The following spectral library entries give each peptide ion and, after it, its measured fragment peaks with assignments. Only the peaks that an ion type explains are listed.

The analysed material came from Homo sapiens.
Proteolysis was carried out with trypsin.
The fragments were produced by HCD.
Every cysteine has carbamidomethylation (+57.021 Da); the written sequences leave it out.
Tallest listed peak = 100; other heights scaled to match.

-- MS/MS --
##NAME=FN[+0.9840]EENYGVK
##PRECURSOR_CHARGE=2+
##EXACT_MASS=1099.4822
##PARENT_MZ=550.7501
#mz	abundance (%)	Annotation
102.055	22	imm E
120.081	100	imm F
129.102	24	y(1)-H2O
130.086	13	y(1)-NH3
136.076	58	imm Y
147.113	22	y(1)
303.201	6	y(3)
374.118	3	internal-N[+0.9840]EE
392.140	5	b(3)
466.267	9	y(4)
580.311	3	y(5)
709.354	13	y(6)
838.385	8	y(7)
936.397	3	y(8)-NH3
953.422	34	y(8)
Confidence: 0.98

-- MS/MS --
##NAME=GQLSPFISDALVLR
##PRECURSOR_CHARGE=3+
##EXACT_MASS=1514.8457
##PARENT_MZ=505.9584
#mz	abundance (%)	Annotation
120.081	21	imm F
157.098	3	internal-SP-CO
158.093	4	a(2)
169.062	20	b(2)-NH3
173.129	3	internal-LS-CO
175.072	4	internal-SD-CO
175.120	22	y(1)
185.093	4	internal-SP
185.165	4	internal-LV-CO
186.088	41	b(2)
201.125	8	internal-LS
203.067	10	internal-SD
213.160	3	internal-LV
217.135	17	internal-PF-CO
245.130	24	internal-PF
271.178	8	a(3)
274.104	11	internal-SDA
288.204	19	y(2)
299.172	10	b(3)
332.161	11	internal-SPF
358.212	8	a(4)
368.193	4	b(4)-H2O
369.176	6	b(4)-NH3
386.205	12	b(4)
387.273	51	y(3)
445.246	9	internal-LSPF
483.262	7	b(5)
500.357	49	y(4)
557.324	3	y(10)-NH3²⁺
560.274	8	internal-PFISD
565.835	11	y(10)²⁺
571.395	66	y(5)
602.333	4	a(6)
612.315	10	b(6)-H2O
613.305	12	b(6)-NH3
630.327	30	b(6)
686.422	40	y(6)
725.402	3	b(7)-H2O
743.410	5	b(7)
755.445	7	y(7)-H2O
773.454	100	y(7)
886.541	21	y(8)
1033.608	10	y(9)
Confidence: 0.99

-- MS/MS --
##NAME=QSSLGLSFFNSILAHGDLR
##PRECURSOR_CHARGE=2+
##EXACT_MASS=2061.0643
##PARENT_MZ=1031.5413
#mz	abundance (%)	Annotation
110.072	5	imm H
120.081	8	imm F
175.119	16	y(1)
198.088	7	b(2)-H2O
199.071	4	b(2)-NH3
201.124	5	internal-SL
216.098	17	b(2)
258.145	6	internal-SLG
285.119	11	b(3)-H2O
288.203	100	y(2)
303.130	11	b(3)
398.202	9	b(4)-H2O
399.186	13	b(4)-NH3
403.231	5	y(3)
455.222	7	b(5)-H2O
456.209	38	b(5)-NH3
460.251	33	y(4)
473.237	5	b(5)
568.309	9	b(6)-H2O
569.297	16	b(6)-NH3
597.312	52	y(5)
655.348	4	b(7)-H2O
656.328	9	b(7)-NH3
668.347	55	y(6)
738.887	6	y(13)²⁺
781.432	45	y(7)
823.934	9	y(15)²⁺
880.477	8	y(16)²⁺
894.517	14	y(8)
923.988	5	y(17)²⁺
924.497	9	y(17)²⁺ iso1
967.512	5	y(18)²⁺
981.550	24	y(9)
1022.538	47	precursor-H2O²⁺
1023.033	87	precursor-NH3²⁺
1078.564	5	y(10)-NH3
1095.593	36	y(10)
1151.547	5	b(11)-NH3
1242.661	45	y(11)
1389.730	33	y(12)
1459.743	6	y(13)-NH3
1476.763	61	y(13)
1589.848	9	y(14)
1646.871	24	y(15)
1757.861	9	b(17)-NH3
Confidence: 0.99

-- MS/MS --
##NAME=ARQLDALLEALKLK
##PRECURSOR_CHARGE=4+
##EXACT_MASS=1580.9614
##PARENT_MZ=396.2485
#mz	abundance (%)	Annotation
101.071	7	imm Q
102.055	4	imm E
129.102	36	y(1)-H2O
130.086	4	y(1)-NH3
147.112	12	y(1)
157.134	33	internal-AL-CO
159.076	11	internal-DA-CO
178.606	10	b(3)²⁺
185.128	25	internal-AL
187.072	14	internal-DA
199.180	22	internal-LL-CO
211.119	23	b(2)-NH3
215.139	28	internal-LE-CO
227.176	13	internal-LL
228.145	28	b(2)
242.185	10	y(2)-H2O
243.134	24	internal-LE
260.196	12	y(2)
292.661	12	b(5)²⁺
298.213	3	internal-ALL
300.154	16	internal-LDA
309.878	3	y(8)³⁺
314.171	15	internal-LEA
328.209	11	a(3)
342.227	15	y(6)-H2O²⁺
351.231	3	y(6)²⁺
356.204	100	b(3)
388.292	14	y(3)
407.773	48	y(7)²⁺
426.308	3	internal-ALKL
441.292	13	a(4)
464.317	22	y(8)²⁺
469.288	27	b(4)
499.834	20	y(9)²⁺
501.376	12	y(4)
513.278	3	internal-RQLD
557.349	18	y(10)²⁺
567.287	3	b(5)-NH3
572.412	51	y(5)
584.314	54	b(5)
638.328	9	b(6)-NH3
655.352	27	b(6)
683.441	9	y(6)-H2O
701.455	76	y(6)
814.538	39	y(7)
Confidence: 0.99